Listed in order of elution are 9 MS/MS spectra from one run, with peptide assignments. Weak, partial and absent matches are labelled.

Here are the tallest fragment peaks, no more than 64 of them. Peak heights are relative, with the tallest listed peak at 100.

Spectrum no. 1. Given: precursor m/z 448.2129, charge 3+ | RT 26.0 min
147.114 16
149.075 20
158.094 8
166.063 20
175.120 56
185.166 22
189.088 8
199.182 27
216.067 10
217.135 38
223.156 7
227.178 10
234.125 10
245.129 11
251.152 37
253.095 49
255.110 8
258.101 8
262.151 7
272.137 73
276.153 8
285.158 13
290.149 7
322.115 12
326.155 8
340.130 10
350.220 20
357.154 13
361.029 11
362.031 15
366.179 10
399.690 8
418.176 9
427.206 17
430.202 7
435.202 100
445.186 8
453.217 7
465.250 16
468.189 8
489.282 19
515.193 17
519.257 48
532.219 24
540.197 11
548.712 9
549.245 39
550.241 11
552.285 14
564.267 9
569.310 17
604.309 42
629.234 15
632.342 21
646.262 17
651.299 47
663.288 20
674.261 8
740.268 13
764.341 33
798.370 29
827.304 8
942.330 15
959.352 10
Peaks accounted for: no assignments
What it could be: unknown

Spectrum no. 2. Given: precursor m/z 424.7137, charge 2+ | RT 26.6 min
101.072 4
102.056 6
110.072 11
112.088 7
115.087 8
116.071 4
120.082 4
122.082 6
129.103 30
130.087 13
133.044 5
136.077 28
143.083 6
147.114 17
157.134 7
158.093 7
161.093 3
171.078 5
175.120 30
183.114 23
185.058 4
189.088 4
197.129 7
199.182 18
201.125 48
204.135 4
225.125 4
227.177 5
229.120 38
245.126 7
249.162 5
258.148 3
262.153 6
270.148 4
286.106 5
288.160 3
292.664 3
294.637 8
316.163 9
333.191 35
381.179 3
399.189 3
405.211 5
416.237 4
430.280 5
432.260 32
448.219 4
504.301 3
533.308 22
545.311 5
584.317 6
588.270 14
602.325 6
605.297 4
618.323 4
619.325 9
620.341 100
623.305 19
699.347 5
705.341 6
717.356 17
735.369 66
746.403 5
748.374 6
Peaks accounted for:
Imm-R-17 112.088
a(2) 115.087
Imm-C(cam) 133.044
b(2) 143.083
y(1)-17 158.093
y(1) 175.120
y(4) 430.280
y(5) 545.311
y(6) 705.341
What it could be:
1) AAC[Carbamidomethyl]DAAIR isolated at M+1 (favoured)

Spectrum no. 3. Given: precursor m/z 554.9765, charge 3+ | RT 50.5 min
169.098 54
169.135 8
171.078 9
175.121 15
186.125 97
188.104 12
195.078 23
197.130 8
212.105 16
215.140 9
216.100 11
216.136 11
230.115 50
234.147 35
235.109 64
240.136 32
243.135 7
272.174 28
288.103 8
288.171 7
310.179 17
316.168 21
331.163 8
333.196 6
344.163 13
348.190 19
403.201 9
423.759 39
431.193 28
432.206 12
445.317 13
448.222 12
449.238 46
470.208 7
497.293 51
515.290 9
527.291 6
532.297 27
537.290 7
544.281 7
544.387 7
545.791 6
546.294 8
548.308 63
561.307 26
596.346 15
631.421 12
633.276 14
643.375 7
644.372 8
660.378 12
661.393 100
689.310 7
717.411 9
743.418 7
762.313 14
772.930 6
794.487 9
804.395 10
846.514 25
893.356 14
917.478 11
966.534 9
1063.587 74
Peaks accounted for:
b(2)-18 212.105
b(2) 230.115
y(3) 445.317
y(9)^2 532.297
y(4) 544.387
y(10)^2 596.346
y(5) 631.421
y(12)^2 717.411
y(13)-17^2 772.930
y(6) 794.487
y(8) 966.534
y(9) 1063.587
What it could be:
1) TQIEKPGDYSVK[Carbamidomethyl]IK (uncertain)
2) TQIEKPGDYSVKIK[Carbamidomethyl] (outside chance)

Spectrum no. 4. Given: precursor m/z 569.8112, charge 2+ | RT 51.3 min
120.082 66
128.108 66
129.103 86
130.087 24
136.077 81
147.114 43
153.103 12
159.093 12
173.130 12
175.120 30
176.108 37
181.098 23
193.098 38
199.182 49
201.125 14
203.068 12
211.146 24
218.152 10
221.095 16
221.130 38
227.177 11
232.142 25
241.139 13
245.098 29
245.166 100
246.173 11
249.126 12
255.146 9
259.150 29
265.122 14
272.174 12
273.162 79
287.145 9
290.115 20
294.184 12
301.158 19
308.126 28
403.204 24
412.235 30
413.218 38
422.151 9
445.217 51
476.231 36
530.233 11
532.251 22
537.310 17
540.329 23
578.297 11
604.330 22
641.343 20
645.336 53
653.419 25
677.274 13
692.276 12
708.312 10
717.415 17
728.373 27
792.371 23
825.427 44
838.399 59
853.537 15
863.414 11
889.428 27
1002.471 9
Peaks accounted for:
Imm-Y 136.077
y(1) 175.120
a(2) 193.098
b(2) 221.095
y(2) 232.142
b(3)-18 290.115
b(3) 308.126
b(4)-18 403.204
y(4)-64 412.235
y(4) 476.231
p-64^2 537.310
y(5)-64 540.329
y(5) 604.330
y(6)-64 653.419
y(6) 717.415
y(8)-64 853.537
What it could be:
1) GYSLLKPM[Oxidation]GR isolated at M+1 (probable)
2) GYSLLKP[Oxidation]MGR isolated at M+1 (outside chance)

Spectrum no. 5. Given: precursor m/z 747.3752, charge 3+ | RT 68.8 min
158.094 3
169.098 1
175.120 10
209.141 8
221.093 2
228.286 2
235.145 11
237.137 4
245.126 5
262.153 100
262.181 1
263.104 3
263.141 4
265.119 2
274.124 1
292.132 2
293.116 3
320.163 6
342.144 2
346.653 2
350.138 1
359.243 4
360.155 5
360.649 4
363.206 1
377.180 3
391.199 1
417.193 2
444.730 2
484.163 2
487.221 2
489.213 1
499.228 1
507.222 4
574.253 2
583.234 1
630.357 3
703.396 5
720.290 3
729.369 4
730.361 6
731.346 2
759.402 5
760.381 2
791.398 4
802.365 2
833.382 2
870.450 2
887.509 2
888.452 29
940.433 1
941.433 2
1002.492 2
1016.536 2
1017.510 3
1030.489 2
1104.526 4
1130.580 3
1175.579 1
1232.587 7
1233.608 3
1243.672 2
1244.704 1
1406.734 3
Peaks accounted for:
y(1)-17 158.094
y(1) 175.120
a(2) 209.141
b(2) 237.137
y(3) 359.243
b(6)^2 360.649
b(7)^2 417.193
b(5) 583.234
y(6) 630.357
b(6) 720.290
y(7) 759.402
b(7) 833.382
y(8) 887.509
y(9) 1016.536
y(10) 1130.580
y(11) 1243.672
y(12) 1406.734
What it could be:
1) HVDC[Carbamidomethyl]AHIYLNEKEVGDALR isolated at M+1 (secure)

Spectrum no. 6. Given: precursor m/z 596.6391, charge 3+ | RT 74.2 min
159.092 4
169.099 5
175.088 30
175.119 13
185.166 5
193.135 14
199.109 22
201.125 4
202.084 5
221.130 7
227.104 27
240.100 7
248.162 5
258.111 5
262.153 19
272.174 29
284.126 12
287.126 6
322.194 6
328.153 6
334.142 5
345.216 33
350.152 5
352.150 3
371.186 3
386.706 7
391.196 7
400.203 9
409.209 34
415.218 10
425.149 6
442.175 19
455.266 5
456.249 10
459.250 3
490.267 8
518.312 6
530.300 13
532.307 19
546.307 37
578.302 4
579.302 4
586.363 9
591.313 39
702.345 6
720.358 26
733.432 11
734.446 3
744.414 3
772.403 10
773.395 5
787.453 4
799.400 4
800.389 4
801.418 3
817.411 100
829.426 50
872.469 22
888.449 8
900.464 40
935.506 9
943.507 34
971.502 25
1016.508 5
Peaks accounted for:
int. AP 169.099
y(1) 175.119
int. PE-28 199.109
int. TV 201.125
int. PE 227.104
int. EGA-18 240.100
int. EGA 258.111
y(2) 262.153
int. PEG 284.126
int. PET 328.153
b(6)^2 386.706
y(3) 391.196
y(7)-18^2 400.203
y(7)^2 409.209
b(7)^2 415.218
y(4) 490.267
a(4) 518.312
b(4) 546.307
y(5) 591.313
y(6)-18 702.345
y(6) 720.358
a(6) 744.414
b(6) 772.403
y(7)-18 799.400
y(7)-17 800.389
y(7) 817.411
b(7) 829.426
a(8) 872.469
y(8) 888.449
b(8) 900.464
a(9) 943.507
b(9) 971.502
y(10) 1016.508
What it could be:
1) [Acetyl]-RYALPEGAAPETVESR (favoured)

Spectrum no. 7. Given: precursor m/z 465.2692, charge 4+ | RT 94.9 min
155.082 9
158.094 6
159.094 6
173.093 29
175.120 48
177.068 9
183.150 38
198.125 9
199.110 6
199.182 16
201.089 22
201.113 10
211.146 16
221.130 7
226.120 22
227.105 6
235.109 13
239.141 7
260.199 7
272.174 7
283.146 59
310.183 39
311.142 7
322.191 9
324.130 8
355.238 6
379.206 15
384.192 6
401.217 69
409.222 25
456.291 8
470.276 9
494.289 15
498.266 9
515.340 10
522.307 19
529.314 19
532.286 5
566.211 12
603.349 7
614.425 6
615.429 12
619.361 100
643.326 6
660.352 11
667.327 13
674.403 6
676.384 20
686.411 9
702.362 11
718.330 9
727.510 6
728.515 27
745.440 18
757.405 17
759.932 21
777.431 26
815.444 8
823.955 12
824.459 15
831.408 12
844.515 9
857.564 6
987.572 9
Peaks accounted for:
y(1)-17 158.094
y(1) 175.120
a(2) 183.150
y(3)^2 201.113
b(2) 211.146
y(3)-17 384.192
y(3) 401.217
y(8)^2 494.289
y(4) 529.314
y(5) 676.384
int. PQFIRD 757.405
y(12)^2 759.932
y(6) 777.431
y(13)-17^2 815.444
y(13)^2 823.955
y(13)^2+i 824.459
y(8) 987.572
What it could be:
1) LPQFIRDPLTFKPER isolated at M+1 (secure)

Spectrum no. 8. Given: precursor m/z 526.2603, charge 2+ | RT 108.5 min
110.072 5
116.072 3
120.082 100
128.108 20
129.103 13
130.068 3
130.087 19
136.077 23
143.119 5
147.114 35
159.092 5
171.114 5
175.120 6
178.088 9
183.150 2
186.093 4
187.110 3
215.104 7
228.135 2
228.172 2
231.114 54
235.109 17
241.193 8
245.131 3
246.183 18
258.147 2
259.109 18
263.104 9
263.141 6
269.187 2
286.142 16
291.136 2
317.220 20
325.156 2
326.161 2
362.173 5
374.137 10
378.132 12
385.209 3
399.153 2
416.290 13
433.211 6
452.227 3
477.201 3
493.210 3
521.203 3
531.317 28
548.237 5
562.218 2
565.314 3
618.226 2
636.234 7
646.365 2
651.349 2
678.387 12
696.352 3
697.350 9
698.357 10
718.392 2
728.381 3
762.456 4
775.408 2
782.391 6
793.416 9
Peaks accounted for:
Imm-F 120.082
y(1)-18 129.103
y(1)-17 130.087
int. VA-28 143.119
y(1) 147.114
int. VA 171.114
int. DV-28 187.110
int. DV 215.104
y(2)-18 228.172
a(2) 231.114
int. FD-28 235.109
y(2) 246.183
b(2) 259.109
int. FD 263.104
int. DVA 286.142
y(3) 317.220
int. FDV 362.173
b(3) 374.137
int. DFD 378.132
int. DVAV 385.209
y(4) 416.290
int. FDVA 433.211
int. DFDV 477.201
a(4) 493.210
b(4) 521.203
y(5) 531.317
b(5)-18 618.226
b(5) 636.234
y(6) 678.387
y(7)-18 775.408
y(7) 793.416
What it could be:
1) [Glu->pyro-Glu]-EFDFDVAVK (favoured)

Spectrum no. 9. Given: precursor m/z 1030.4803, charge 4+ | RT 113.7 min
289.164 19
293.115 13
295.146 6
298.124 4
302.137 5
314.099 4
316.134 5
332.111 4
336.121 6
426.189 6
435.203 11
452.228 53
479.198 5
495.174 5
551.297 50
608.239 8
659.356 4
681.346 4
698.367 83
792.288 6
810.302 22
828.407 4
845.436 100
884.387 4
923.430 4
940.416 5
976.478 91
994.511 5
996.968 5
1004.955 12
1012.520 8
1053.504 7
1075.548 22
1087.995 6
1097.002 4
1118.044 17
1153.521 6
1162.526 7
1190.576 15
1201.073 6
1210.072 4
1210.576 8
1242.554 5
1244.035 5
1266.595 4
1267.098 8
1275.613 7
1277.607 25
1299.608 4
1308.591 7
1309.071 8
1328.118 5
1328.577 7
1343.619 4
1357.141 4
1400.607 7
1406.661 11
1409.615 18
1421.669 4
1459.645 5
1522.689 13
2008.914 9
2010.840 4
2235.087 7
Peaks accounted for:
y(2) 289.164
int. YE 293.115
int. FF 295.146
int. PSM-18 298.124
int. SDV 302.137
int. ESD-18 314.099
int. PSM 316.134
int. ESD 332.111
int. YGD 336.121
int. MFF 426.189
y(3)-17 435.203
y(3) 452.228
int. PSMY 479.198
int. YESD 495.174
y(4) 551.297
int. PSMYE 608.239
y(5)-17 681.346
y(5) 698.367
y(6)-17 828.407
y(6) 845.436
y(7) 976.478
b(16)^2 996.968
b(17)^2 1053.504
y(8) 1075.548
b(18)^2 1118.044
y(9) 1190.576
b(20)-18^2 1201.073
b(20)^2 1210.072
b(20)^2+i 1210.576
b(21)-18^2 1266.595
b(21)-17^2 1267.098
b(21)^2 1275.613
y(10) 1277.607
b(22)^2 1357.141
y(11) 1406.661
b(23)^2 1421.669
y(22)-17^2 1459.645
b(25)^2 1522.689
b(18) 2235.087
What it could be:
1) IIYGDSTADTFK[Carbamidomethyl]HHWYLEPSMYESDVMFFVYNR (outside chance)
2) IIYGDSTADTFKH[Carbamidomethyl]HWYLEPSMYESDVMFFVYNR (outside chance)
3) IIYGDSTADTFKHH[Carbamidomethyl]WYLEPSMYESDVMFFVYNR (outside chance)

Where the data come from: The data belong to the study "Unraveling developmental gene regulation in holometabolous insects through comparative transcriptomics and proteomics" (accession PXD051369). This sample is of Bombyx mori origin. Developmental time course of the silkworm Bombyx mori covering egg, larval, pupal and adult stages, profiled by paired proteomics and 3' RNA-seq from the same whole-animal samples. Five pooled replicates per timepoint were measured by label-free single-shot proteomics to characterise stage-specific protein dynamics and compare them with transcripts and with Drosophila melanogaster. Experimental condition: material: whole animal; time: egg, freshly laid (white); stage: egg. For digestion, trypsin was used. Mass spectrometer Orbitrap Exploris 480, fragmentation HCD.